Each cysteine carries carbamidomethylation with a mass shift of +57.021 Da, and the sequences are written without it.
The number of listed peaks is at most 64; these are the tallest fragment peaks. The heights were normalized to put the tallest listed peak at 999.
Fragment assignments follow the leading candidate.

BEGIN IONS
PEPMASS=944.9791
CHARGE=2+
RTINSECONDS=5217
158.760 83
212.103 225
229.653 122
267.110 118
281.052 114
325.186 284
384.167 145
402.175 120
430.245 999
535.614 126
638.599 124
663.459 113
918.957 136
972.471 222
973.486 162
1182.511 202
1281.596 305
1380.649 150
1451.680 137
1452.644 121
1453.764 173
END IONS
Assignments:
- 1182.511: y10
- 1380.649: y12 +VV
- 1451.680: y13 +A
- 212.103: b2 +PN
- 325.186: b3 +L
Candidates:
1. PNLLAVVTESTDAHHER 0.90
Modifications: none
Share of listed intensity explained: 24%
Bonds covered: 5 of 16
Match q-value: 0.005
Source protein: ER membrane protein complex subunit 1 (EMC1, Q8N766)
Precursor neutral mass: 1887.944 Da

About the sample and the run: The material is from Homo sapiens. Conditions of this sample: material: retinal pigment epithelium, organelle-enriched fraction; clinical group: early AMD (Minnesota Grading System stage 2). Protein digestion was performed with trypsin. These spectra were measured on Orbitrap Fusion Lumos.